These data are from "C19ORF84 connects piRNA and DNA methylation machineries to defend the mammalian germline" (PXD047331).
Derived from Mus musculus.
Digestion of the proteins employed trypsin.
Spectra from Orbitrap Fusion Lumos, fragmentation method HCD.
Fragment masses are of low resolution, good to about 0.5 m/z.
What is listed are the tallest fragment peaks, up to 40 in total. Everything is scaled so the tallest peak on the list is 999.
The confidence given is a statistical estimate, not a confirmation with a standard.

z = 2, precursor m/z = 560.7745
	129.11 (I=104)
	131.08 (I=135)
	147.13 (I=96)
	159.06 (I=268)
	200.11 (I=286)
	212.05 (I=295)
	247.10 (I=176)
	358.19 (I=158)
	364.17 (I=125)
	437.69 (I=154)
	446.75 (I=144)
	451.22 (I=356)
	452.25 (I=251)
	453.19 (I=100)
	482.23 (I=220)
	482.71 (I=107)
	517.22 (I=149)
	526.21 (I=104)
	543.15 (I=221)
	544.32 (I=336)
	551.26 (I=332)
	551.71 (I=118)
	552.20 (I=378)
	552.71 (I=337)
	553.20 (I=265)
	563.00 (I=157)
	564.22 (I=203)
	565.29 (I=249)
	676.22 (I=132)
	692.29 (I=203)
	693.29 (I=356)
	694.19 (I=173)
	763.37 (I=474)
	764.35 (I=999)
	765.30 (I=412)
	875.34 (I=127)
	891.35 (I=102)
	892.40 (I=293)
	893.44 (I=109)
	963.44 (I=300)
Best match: ASAQAQLSC[+57.0215]GK 0.99
Modified residues: carbamidomethylation on C9
Monoisotopic mass: 1119.5343 Da
Protein match: Signal peptide, CUB and EGF-like domain-containing protein 1 (Scube1, Q6NZL8)
Species: Mus musculus
Neutral mass: 1119.534 Da
Residues whose order the peaks leave open: A1-S2, C9-G10
Peak assignments: y7 = 763.37, p-H2O++ = 552.20, y4 = 451.22, p-NH3++ = 552.71, b3-H2O = 212.05, b2 = 159.06, y9++ = 482.23, y6 = 692.29, y5 = 564.22, b4 = 358.19, a2 = 131.08, y3 = 364.17, y1-H2O = 129.11, y8 = 891.35, y1 = 147.13